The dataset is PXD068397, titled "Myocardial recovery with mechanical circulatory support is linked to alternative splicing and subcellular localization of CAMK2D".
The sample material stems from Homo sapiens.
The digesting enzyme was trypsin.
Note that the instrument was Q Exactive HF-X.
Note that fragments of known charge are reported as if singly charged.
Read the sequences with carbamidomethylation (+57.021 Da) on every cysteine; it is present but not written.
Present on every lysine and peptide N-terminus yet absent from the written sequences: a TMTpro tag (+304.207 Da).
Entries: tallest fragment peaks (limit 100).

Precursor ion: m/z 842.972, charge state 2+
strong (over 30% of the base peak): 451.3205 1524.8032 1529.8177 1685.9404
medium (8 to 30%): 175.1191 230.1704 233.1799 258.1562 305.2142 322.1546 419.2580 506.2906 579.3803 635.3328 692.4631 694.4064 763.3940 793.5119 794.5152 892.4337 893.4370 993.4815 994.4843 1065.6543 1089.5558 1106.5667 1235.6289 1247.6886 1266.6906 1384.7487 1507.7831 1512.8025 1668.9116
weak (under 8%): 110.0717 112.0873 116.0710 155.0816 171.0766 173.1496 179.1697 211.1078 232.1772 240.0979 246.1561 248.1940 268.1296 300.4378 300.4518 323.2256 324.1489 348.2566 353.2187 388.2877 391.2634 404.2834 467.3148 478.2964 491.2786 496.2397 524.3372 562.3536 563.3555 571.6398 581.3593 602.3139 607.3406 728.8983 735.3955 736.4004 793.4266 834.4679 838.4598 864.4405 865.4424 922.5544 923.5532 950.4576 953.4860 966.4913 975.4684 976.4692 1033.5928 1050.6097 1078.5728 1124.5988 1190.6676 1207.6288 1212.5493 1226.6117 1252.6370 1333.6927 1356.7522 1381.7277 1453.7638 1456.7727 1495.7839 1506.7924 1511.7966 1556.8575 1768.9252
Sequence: NSEQETLQK 0.99
Modified residues: only the fixed ones
Molecular formula: C59[13C]14H123N15[15N]4O25
Intensity explained: 29%
Protein match: NBAS subunit of NRZ tethering complex (NBAS, A2RRP1)
Residues: 1978-1986
Species: Homo sapiens
Neutral mass: 1683.929 Da
Annotation: 305.2142: whole tag | 391.2634: a1 | 419.2580: b1 | 451.3205: y1 | 478.2964: a2 | 506.2906: b2 | 562.3536: y2-NH3 | 579.3803: y2 | 607.3406: a3 | 635.3328: b3 | 692.4631: y3 | 735.3955: a4 | 763.3940: b4 | 793.5119: y4 | 864.4405: a5 | 865.4424: a5 iso1 | 892.4337: b5 | 922.5544: y5 | 975.4684: b6-H2O | 993.4815: b6 | 1033.5928: y6-NH3 | 1050.6097: y6 | 1078.5728: a7 | 1106.5667: b7 | 1266.6906: y8